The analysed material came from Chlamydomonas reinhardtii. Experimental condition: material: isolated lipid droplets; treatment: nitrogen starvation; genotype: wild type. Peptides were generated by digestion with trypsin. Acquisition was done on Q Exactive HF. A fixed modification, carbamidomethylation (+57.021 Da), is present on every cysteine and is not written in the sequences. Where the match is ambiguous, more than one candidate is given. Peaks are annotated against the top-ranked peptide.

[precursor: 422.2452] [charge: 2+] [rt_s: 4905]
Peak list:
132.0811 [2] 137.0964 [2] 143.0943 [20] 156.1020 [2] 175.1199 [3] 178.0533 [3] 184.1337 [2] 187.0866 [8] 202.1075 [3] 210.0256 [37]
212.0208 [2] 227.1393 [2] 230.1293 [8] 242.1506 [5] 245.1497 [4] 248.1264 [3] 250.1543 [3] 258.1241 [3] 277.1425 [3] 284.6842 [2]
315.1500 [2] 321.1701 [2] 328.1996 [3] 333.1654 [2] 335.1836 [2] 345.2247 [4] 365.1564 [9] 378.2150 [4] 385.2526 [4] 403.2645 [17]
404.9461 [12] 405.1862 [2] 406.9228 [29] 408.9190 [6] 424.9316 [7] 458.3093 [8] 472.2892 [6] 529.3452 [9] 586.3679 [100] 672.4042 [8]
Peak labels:
175.1199	y1+
230.1293	a2+
242.1506	GAL internal
258.1241	b2+
328.1996	y3-NH3+
345.2247	y3+
378.2150	y7-NH3++
458.3093	y4+
529.3452	y5+
586.3679	y6+
Sequence: AWGALLGR - 99%
Modified residues: none | Formula: C39H62N12O9 | Calculated mass: 842.4763 Da | Bonds covered: 5 of 7 | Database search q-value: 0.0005 | Residues whose order the peaks leave open: A1-W2, L6-G7